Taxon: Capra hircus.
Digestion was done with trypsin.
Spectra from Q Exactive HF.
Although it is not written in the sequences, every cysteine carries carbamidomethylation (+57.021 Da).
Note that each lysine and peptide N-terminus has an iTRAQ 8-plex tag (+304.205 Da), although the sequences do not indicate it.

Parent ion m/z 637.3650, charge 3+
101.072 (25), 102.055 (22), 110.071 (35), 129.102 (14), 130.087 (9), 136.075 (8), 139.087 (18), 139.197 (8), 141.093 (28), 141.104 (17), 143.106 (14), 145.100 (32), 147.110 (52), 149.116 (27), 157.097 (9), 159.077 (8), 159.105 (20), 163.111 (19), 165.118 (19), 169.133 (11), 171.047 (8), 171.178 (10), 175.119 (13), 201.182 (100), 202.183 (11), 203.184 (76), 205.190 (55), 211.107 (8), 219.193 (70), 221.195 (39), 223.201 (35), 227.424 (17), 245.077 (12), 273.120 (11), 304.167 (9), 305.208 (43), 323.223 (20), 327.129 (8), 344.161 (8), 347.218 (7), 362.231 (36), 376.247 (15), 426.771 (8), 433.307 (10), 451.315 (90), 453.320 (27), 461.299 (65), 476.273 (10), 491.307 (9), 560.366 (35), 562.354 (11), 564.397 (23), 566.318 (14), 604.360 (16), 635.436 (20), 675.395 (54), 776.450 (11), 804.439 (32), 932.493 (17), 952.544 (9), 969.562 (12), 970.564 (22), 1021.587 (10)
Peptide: GVVDEQANSAALK (firm)
PTMs: only the fixed ones; Molecular formula: C68[13C]14H140N22[15N]2O27; Calculated monoisotopic mass: 1909.0730 Da; Intensity explained: 29%; Cleavages seen: 9 of 12; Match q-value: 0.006
Fragment matches:
* 101.072 = immonium Q
* 102.055 = immonium E
* 273.120 = int. ANS
* 362.231 = b1
* 433.307 = a2
* 451.315 = y1
* 461.299 = b2
* 560.366 = b3
* 564.397 = y2
* 635.436 = y3
* 675.395 = b4
* 804.439 = b5
* 932.493 = b6